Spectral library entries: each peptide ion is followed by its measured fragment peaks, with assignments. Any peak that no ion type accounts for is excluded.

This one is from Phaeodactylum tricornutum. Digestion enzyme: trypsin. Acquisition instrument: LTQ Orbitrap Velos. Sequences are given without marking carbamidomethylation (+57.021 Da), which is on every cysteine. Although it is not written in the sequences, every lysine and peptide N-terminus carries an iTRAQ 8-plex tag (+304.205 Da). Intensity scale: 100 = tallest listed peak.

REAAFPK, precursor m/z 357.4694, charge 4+
274.687 : 49 <y2^2> / 295.680 : 2 <b2^2> / 305.209 : 4 <whole tag> / 331.199 : 16 <b3^2> / 366.717 : 100 <b4^2> / 440.251 : 87 <b5^2> / 451.315 : 47 <y1> / 548.367 : 20 <y2> / 644.359 : 1 <b3-NH3> / 661.390 : 3 <b3>
704.434 : 5 <a4> / 715.398 : 2 <b4-NH3> / 732.427 : 28 <b4> / 851.501 : 2 <a5> / 879.495 : 6 <b5>
P(correct): 98%

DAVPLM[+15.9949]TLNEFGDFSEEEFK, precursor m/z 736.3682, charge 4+
102.055 : 17 <E immonium> / 199.072 : 3 <int SE-H2O> / 211.144 : 2 <int PL> / 216.097 : 1 <int NE-CO> / 217.083 : 6 <int SE> / 231.096 : 2 <int EE-CO> / 235.108 : 2 <int FS> / 241.082 : 5 <int EE-H2O> / 244.092 : 5 <int NE> / 259.092 : 10 <int EE>
299.695 : 10 <y2^2> / 320.123 : 5 <int FGD> / 358.179 : 13 <int PLM[+15.9949]> / 391.161 : 3 <int NEF> / 420.236 : 5 <b1> / 428.738 : 2 <y4^2> / 451.315 : 41 <y1> / 459.228 : 5 <int PLM[+15.9949]T> / 491.273 : 16 <b2> / 562.348 : 6 <a3>
590.342 : 100 <b3> / 598.384 : 44 <y2> / 686.349 : 3 <int PLM[+15.9949]TLN> / 709.422 : 4 <y3-H2O> / 727.425 : 21 <y3> / 769.869 : 2 <y10^2> / 800.474 : 13 <b5> / 838.453 : 2 <y4-H2O> / 856.469 : 15 <y4> / 947.515 : 8 <b6>
967.506 : 2 <y5-H2O> / 985.514 : 8 <y5> / 1030.558 : 2 <b7-H2O> / 1048.562 : 6 <b7> / 1072.544 : 8 <y6> / 1143.652 : 2 <b8-H2O> / 1161.641 : 8 <b8> / 1219.617 : 2 <y7> / 1275.700 : 2 <b9> / 1391.671 : 4 <y9>
1404.735 : 3 <b10>
P(correct): 99%

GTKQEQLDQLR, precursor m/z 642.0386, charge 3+
112.087 : 5 <R-NH3 immonium> / 158.091 : 16 <y1-NH3> / 175.119 : 100 <y1> / 271.177 : 42 <y2-NH3> / 288.203 : 9 <y2> / 305.209 : 18 <whole tag> / 362.231 : 14 <b1> / 416.262 : 29 <y3> / 448.289 : 5 <b3^2> / 463.280 : 4 <b2>
512.323 : 6 <b4^2> / 514.263 : 6 <y4-NH3> / 531.287 : 5 <y4> / 576.843 : 9 <b5^2> / 636.038 : 14 <precursor-H2O^3> / 697.411 : 5 <b7^2> / 754.427 : 5 <y6-H2O> / 754.925 : 24 <b8^2> / 772.433 : 10 <y6> / 809.957 : 6 <b9-H2O^2>
810.454 : 91 <b9-NH3^2> / 818.954 : 9 <b9^2> / 901.478 : 6 <y7> / 1029.529 : 6 <y8>
P(correct): 99%